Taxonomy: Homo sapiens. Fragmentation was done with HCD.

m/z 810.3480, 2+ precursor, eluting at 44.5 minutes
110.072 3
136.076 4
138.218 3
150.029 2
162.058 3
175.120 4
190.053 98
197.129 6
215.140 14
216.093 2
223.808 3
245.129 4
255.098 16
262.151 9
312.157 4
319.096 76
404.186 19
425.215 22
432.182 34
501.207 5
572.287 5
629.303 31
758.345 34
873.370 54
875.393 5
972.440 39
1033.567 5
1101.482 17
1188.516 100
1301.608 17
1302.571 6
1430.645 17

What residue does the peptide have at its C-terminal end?
R = arginine.

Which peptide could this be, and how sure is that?
[Acetyl]-M[Oxidation]EISEVDEGFYSR - firm

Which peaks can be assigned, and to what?
175.120 y1, 262.151 y2, 425.215 y3, 572.287 y4, 629.303 y5, 758.345 y6, 873.370 y7, 972.440 y8, 1101.482 y9, 1188.516 y10, 1301.608 y11, 1430.645 y12, 190.053 b1, 319.096 b2, 432.182 b3, 245.129 y2-NH3, 255.098 b2-CH4SO, 501.207 b4-H2O, 162.058 a1, 404.186 a3, 136.076 Imm-Y